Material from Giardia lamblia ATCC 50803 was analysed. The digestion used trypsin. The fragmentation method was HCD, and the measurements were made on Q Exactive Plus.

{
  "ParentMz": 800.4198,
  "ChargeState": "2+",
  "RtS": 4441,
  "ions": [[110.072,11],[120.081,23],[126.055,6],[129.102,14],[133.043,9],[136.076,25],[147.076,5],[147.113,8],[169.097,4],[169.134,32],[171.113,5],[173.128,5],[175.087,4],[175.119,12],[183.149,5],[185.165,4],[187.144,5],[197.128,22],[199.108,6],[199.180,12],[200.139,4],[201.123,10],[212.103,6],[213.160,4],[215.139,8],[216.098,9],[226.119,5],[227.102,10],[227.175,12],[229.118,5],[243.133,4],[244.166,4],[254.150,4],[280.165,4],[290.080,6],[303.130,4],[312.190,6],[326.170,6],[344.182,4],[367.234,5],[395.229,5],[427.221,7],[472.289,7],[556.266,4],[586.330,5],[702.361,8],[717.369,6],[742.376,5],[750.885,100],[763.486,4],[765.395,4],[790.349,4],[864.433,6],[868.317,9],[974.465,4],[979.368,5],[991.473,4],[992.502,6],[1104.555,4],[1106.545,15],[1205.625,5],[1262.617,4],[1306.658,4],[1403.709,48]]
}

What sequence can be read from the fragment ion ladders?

For precursor m/z 800.4198 and charge 2+: neutral mass 1598.825 Da.

Reading the y ions from the C-terminus, with water plus a proton (19.018) as the start:
y1 175.119: +156.101 = R
y 472.289: +297.170 = unidentified residues
y 586.330: +114.041 = N
y 717.369: +131.039 = M
y 864.433: +147.064 = F
y 992.502: +128.069 = Q
y 1106.545: +114.043 = N
y 1306.658: +200.113 = tentatively L/I + S, or T + V, order unknown
y 1403.709: +97.051 = P
Remainder from the last y ion to MH+: 196.12 = tentatively P + V, order unknown

With a proton (1.007) as the starting point, the b ladder from the N-terminus reads:
b2 197.128: +196.121 = tentatively P + V, order unknown
b4 395.229: +198.101 = tentatively P + T, order unknown

Given the precursor mass, the b ion at 395.229 and the y ion at 1306.658 break bonds that are 101.05 apart: T
Given the precursor mass, the b ion at 395.229 and the y ion at 1106.545 break bonds that are 99.07 apart: V

Sequence with mass gaps: <196.121>PTVNQFMN<297.170>R.

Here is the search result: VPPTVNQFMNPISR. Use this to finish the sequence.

196.121 = VP (calculated 196.121)
297.170 = PIS (calculated 297.169)
The whole peptide comes to 1598.824 Da, against 1598.825 measured.

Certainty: 99%
Fragment assignments: y1 175.119 | y4 472.289 | y5 586.330 | y6 717.369 | y7 864.433 | y8 992.502 | y9 1106.545 | y11 1306.658 | y12 1403.709 | y12^2 702.361 | y13^2 750.885 | b2 197.128 | b4 395.229 | y13-17^2 742.376 | a2 169.134 | a4 367.234 | internal-PT-28 171.113 | internal-TV-28 173.128 | internal-PT 199.108 | internal-TV 201.123 | internal-NP 212.103 | F immonium 120.081